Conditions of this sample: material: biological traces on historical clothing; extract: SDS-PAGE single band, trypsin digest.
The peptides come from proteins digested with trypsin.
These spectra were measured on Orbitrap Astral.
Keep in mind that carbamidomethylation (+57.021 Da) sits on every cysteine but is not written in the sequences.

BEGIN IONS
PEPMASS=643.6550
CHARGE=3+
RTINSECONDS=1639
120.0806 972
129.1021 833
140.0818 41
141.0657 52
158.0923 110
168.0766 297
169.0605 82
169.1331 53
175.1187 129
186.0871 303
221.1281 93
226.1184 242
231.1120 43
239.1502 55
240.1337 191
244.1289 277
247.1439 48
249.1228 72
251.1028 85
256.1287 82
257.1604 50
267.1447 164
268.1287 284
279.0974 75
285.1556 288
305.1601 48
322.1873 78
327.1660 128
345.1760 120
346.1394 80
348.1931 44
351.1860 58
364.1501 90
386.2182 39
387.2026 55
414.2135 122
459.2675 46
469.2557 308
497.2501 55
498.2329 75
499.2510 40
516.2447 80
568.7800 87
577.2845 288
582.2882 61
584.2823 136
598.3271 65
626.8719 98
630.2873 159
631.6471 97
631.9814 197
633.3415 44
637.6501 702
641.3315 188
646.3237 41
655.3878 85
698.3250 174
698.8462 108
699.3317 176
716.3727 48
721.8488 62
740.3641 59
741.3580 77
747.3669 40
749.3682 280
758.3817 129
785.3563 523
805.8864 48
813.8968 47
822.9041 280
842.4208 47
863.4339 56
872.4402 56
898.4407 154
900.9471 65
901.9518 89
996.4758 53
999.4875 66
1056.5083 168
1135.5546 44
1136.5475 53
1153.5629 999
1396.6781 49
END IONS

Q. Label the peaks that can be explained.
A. 120.0806 [imm F], 158.0923 [a2], 168.0766 [b2-H2O], 169.0605 [b2-NH3], 175.1187 [y1], 186.0871 [b2], 221.1281 [internal FT-CO], 231.1120 [internal FT-H2O], 244.1289 [internal DK], 247.1439 [internal VF], 249.1228 [internal FT], 256.1287 [internal PGT], 257.1604 [a3], 267.1447 [b3-H2O], 268.1287 [b3-NH3], 285.1556 [b3], 305.1601 [y2-NH3], 322.1873 [y2], 327.1660 [internal TDK-H2O], 345.1760 [internal TDK], 346.1394 [internal FTD-H2O], 348.1931 [internal VFT], 364.1501 [internal FTD], 414.2135 [b4-H2O], 469.2557 [y3], 516.2447 [b5-NH3], 577.2845 [y10(2+)], 584.2823 [y4], 630.2873 [b6-H2O], 637.6501 [parent-H2O(3+)], 641.3315 [y11(2+)], 698.3250 [y5], 698.8462 [y12(2+)], 721.8488 [b14-H2O(2+)], 740.3641 [y13-H2O(2+)], 749.3682 [y13(2+)], 758.3817 [b7-H2O], 785.3563 [y6], 813.8968 [y14-H2O(2+)], 822.9041 [y14(2+)], 863.4339 [y15-H2O(2+)], 872.4402 [y15(2+)], 898.4407 [y7], 900.9471 [y16(2+)], 999.4875 [y8], 1056.5083 [y9], 1135.5546 [y10-H2O], 1153.5629 [y10], 1396.6781 [y12]

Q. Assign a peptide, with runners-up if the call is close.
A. QGVFTDKPGTLSNDFFR (very strong, 99%)

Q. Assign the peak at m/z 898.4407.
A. The peak at m/z 898.4407 belongs to y7, i.e. the last 7 residues (LSNDFFR), charge 1+.

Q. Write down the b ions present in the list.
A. b2 and b3.